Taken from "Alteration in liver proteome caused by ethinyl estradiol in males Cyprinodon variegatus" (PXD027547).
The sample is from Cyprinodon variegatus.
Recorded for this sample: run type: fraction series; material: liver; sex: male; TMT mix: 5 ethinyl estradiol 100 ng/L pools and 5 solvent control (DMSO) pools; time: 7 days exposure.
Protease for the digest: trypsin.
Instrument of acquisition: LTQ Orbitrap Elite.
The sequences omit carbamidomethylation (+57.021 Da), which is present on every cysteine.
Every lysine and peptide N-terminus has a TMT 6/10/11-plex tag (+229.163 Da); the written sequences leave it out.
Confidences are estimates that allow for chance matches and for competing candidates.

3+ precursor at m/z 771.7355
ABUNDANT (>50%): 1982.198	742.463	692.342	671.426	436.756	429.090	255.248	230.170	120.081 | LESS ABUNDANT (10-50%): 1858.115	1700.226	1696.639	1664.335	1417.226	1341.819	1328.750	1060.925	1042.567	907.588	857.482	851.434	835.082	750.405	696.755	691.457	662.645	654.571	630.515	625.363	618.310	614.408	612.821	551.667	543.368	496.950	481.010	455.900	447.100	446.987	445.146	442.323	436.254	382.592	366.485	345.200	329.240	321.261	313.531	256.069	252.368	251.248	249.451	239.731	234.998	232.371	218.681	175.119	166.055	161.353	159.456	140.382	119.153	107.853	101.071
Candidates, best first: {"LVTAGADGQIFIYDGTTGER": 0.90}
Modifications: only the fixed ones | Formula: C99[13C]4H162N25[15N]O34 | Theoretical neutral mass: 2312.1851 Da | Mass error: -0.2 ppm | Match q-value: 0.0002 | Precursor neutral mass: 2312.185 Da | Order not fixed by the main ion series: L1-V2, G8-Q9, I10-E19
What each peak is:
- whole tag, 230.170
- b6, 742.463
- Imm-F, 120.081
- b5, 671.426
- b4, 614.408
- b9, 1042.567
- b2, 442.323
- b3, 543.368
- b7, 857.482
- y1, 175.119
- Imm-Q, 101.071